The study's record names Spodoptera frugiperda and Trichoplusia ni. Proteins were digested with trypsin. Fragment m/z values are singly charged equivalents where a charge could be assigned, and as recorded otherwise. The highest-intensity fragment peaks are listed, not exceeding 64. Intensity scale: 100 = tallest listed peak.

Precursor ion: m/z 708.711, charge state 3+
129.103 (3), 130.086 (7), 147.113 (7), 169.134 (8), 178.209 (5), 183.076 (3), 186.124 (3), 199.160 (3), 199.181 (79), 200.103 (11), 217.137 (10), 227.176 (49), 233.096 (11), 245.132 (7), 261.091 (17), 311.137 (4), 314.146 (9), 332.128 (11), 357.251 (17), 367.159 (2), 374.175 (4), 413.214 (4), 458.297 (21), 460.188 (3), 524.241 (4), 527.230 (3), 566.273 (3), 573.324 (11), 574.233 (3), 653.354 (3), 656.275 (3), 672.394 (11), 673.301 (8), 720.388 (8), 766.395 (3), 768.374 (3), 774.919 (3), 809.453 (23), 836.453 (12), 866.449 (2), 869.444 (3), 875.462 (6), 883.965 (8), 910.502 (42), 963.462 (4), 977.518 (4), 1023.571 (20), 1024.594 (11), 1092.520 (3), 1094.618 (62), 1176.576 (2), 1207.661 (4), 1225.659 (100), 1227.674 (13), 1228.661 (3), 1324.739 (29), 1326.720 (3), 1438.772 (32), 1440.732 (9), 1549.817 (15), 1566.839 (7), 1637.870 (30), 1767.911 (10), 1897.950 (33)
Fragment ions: 1225.659: y11, 199.181: a2, 1094.618: y10, 227.176: b2, 910.502: y8, 1897.950: y17, 1438.772: y13, 1637.870: y15, 1324.739: y12, 809.453: y7, 458.297: y4, 1023.571: y9, 261.091: internal ME, 357.251: y3, 1549.817: y14-NH3, 332.128: internal MEA, 573.324: y5, 672.394: y6, 200.103: internal AQ, 233.096: internal ME-CO, 217.137: internal LM-CO, 314.146: internal AQN, 883.965: y16 2+, 147.113: y1, 1566.839: y14, 245.132: internal LM, 130.086: y1-NH3, 413.214: internal AQNV, 374.175: internal LME, 1207.661: y11-H2O, 129.103: y1-H2O, 460.188: internal MEAQ, 774.919: y14-H2O 2+
Ranked matches:
1. ILMEAQNVMALTHVDTPLK [99%]
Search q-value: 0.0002
Precursor neutral mass: 2123.111 Da